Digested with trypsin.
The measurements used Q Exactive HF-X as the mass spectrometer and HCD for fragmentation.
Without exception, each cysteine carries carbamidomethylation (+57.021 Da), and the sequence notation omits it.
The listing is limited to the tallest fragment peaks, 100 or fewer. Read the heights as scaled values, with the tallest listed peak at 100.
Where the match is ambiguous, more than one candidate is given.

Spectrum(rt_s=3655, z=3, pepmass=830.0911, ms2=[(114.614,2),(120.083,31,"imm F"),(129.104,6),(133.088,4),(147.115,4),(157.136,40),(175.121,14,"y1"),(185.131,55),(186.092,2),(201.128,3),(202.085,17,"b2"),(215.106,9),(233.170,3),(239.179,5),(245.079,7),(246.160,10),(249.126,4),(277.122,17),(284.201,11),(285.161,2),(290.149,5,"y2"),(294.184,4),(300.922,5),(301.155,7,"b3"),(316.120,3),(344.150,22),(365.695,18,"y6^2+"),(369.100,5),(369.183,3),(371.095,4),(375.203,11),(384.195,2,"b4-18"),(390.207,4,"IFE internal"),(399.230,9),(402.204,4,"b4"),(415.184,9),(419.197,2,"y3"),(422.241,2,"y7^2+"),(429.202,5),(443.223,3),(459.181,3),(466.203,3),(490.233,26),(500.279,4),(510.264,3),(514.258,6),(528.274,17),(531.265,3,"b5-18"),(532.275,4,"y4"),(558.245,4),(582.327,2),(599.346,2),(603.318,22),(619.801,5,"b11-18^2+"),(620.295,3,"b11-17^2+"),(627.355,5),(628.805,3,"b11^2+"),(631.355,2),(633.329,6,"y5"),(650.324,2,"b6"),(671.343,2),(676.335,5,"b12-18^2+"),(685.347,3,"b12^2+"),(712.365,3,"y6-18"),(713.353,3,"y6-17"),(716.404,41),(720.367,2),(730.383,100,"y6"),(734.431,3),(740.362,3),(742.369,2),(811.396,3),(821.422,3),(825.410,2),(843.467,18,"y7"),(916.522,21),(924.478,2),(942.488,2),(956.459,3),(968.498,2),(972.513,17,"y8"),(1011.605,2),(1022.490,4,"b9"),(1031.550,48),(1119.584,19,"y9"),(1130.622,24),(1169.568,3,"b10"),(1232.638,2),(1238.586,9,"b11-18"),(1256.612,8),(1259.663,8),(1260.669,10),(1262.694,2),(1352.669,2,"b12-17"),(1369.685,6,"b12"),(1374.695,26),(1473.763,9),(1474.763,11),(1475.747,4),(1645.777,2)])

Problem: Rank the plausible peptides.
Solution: SNVTFTKEDFSIFEIPTLEDR - 0.99

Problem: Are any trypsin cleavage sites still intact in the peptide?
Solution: The count is 1, after K7.

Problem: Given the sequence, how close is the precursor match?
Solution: Compared with the calculated m/z (830.0796), the error amounts to +13.9 ppm.

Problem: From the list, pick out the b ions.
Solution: b2, b3, b4, b6, b9, b10, b11 and b12.

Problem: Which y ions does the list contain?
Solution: y1, y2, y3, y4, y5, y6, y7, y8 and y9.